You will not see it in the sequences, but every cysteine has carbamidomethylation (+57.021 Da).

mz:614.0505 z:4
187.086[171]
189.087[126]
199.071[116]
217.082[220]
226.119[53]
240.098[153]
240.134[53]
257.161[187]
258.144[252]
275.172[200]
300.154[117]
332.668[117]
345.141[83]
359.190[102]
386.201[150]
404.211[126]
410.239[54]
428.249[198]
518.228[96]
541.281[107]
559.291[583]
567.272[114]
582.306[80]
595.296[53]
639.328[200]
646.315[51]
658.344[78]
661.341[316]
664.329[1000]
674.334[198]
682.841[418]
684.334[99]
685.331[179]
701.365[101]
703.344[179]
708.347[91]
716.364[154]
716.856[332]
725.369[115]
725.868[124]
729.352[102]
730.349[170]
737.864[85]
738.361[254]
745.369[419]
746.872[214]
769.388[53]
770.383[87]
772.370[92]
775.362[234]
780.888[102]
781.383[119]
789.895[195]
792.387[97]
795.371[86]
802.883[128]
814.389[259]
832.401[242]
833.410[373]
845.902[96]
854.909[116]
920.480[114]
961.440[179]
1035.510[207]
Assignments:
mz,ion
664.329,y5
559.291,b5
745.369,b6
682.841,y11^2
814.389,b7-18
738.361,y12-17^2
258.144,y2-17
832.401,b7
775.362,y6-17
217.082,internal-SE
746.872,y12^2
1035.510,y8
639.328,y10^2
275.172,y2
428.249,b4
674.334,y11-17^2
257.161,y2-18
961.440,b8
386.201,y3-18
802.883,y13-17^2
189.087,internal-SE-28
404.211,y3
300.154,internal-LGE
332.668,y5^2
854.909,y14^2
199.071,internal-SE-18
567.272,y4
920.480,y7
541.281,b5-18
792.387,y6
845.902,y14-18^2
737.864,y12-18^2
345.141,internal-SEQ
410.239,b4-18
226.119,internal-QP
595.296,y9-17^2
646.315,y5-18
Proposed peptides: {"KLGEMWSEQSAK(carb)DKQPYEQK": "98%"}
Formula: C106H165N29O36S; Theoretical neutral mass: 2452.1693 Da; Error: +1.5 ppm; Source protein: High mobility group protein B2 (HMGB2, P26583); Species: Homo sapiens

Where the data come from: Organism: Homo sapiens. Sample details: strain: LoVo. Protein cleavage by trypsin. Tandem mass spectra were obtained by HCD.